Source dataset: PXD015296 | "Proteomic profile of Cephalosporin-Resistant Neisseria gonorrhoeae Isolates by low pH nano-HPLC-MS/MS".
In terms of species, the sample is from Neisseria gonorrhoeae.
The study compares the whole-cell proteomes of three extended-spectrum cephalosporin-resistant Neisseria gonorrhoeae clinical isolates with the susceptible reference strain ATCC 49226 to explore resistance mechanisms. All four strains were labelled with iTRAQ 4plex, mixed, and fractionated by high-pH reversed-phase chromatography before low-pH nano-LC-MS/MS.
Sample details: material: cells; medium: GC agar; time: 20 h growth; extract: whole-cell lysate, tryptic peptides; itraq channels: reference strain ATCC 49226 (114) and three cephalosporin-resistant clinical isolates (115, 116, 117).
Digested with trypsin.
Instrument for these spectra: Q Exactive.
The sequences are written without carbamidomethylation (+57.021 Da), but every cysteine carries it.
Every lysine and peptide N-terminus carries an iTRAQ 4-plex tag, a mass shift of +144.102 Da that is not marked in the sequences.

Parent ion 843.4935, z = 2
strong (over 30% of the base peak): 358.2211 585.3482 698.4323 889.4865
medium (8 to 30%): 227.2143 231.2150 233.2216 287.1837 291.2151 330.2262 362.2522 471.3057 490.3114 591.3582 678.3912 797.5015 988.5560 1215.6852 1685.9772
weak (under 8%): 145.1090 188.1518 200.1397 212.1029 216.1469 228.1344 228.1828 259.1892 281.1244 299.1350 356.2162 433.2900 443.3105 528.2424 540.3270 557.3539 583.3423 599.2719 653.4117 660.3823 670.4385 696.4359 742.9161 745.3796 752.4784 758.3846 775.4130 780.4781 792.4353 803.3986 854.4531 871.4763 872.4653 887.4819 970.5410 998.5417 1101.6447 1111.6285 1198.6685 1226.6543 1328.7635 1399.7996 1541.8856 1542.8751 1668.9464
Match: AAALNIVPNSTGAAK (99%)
Formula: C68[13C]6H128N20[15N]2O22 | Calculated mass: 1684.9716 Da | Bond coverage: 14 of 14 | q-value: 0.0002 | Measured neutral mass: 1684.972 Da | Order not shown by the fragments: none
Explained peaks: 145.1090 (intact tag) | 188.1518 (a1) | 200.1397 (int(LN-28)) | 212.1029 (int(PN)) | 216.1469 (b1) | 228.1344 (int(LN)) | 259.1892 (a2) | 281.1244 (int(PNS-18)) | 287.1837 (b2) | 291.2151 (y1) | 299.1350 (int(PNS)) | 330.2262 (a3) | 358.2211 (b3) | 362.2522 (y2) | 433.2900 (y3) | 443.3105 (a4) | 471.3057 (b4) | 490.3114 (y4) | 528.2424 (int(PNSTGA)) | 557.3539 (a5) | 585.3482 (b5) | 591.3582 (y5) | 660.3823 (y6-18) | 670.4385 (a6) | 678.3912 (y6) | 698.4323 (b6) | 775.4130 (y7-17) | 780.4781 (b7-17) | 792.4353 (y7) | 797.5015 (b7) | 871.4763 (y8-18) | 872.4653 (y8-17) | 889.4865 (y8) | 970.5410 (y9-18) | 988.5560 (y9) | 1101.6447 (y10) | 1215.6852 (y11) | 1328.7635 (y12) | 1399.7996 (y13) | 1685.9772 (precursor)